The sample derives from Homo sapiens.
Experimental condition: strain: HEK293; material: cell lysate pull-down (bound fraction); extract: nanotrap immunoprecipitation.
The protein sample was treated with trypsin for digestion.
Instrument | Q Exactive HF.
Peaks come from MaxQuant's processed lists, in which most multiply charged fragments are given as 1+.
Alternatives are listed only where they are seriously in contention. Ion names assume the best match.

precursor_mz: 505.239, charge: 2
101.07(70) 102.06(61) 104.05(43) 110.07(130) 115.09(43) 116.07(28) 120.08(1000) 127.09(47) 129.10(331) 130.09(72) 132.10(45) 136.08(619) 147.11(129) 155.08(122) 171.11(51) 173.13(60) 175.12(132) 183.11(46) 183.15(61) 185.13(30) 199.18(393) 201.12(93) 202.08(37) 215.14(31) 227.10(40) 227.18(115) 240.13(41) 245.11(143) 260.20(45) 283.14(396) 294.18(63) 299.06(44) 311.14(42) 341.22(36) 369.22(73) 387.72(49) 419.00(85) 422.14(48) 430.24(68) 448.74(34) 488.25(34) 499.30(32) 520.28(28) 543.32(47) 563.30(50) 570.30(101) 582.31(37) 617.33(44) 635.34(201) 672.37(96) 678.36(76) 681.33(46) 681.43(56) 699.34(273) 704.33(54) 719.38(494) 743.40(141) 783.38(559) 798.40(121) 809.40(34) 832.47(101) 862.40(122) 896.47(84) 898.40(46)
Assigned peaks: 102.06 imm. E; 104.05 imm. M; 120.08 imm. F; 129.10 y1-18; 130.09 y1-17; 136.08 imm. Y; 147.11 y1; 260.20 y2; 283.14 a2; 311.14 b2; 570.30 y4; 635.34 y5-64; 681.33 y5-18; 699.34 y5; 798.40 y6-64; 862.40 y6
Candidates:
- FYEYM(ox)LK | 0.99
Formula: C49H68N8O13S
Calculated mass: 1008.4627 Da
Backbone bonds with an ion: 5 of 6
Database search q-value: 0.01
Protein's organism: Homo sapiens